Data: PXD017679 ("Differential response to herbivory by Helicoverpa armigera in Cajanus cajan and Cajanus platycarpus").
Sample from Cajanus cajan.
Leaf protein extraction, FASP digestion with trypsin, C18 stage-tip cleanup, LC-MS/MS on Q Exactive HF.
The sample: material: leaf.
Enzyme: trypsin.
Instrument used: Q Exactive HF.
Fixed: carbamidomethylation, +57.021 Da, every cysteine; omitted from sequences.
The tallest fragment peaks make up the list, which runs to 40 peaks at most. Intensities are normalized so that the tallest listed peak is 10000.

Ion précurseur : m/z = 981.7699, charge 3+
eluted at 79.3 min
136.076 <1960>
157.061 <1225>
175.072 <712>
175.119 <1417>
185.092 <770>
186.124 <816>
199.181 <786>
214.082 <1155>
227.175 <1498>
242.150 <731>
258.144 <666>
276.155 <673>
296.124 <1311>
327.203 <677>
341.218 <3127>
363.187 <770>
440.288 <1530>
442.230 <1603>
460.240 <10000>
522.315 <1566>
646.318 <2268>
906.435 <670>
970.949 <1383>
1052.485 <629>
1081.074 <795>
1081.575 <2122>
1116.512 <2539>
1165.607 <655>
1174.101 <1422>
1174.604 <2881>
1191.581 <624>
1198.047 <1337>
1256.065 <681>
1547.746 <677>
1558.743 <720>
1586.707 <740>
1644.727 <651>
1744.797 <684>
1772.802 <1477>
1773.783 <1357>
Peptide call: SSGTTDYGAYTYENLEREPYWPSEK (confident, 99%)
PTMs: none; Elemental formula: C131H183N31O47; Calculated monoisotopic mass: 2942.2883 Da; Backbone bonds with an ion: 12 of 24; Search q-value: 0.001; Neutral mass: 2942.288 Da; Specificity: one end was not made by the enzyme
Ions assigned:
mz,ion
460.240,y4
1116.512,y18²⁺
646.318,y5
136.076,Imm-Y
442.230,y4-H2O
970.949,y15²⁺
1198.047,y19²⁺
157.061,b2-H2O
214.082,b3-H2O
363.187,y3
185.092,int. PS
175.072,b2
1547.746,y12
276.155,y2
906.435,y7
258.144,y2-H2O
1052.485,y16²⁺
1191.581,y9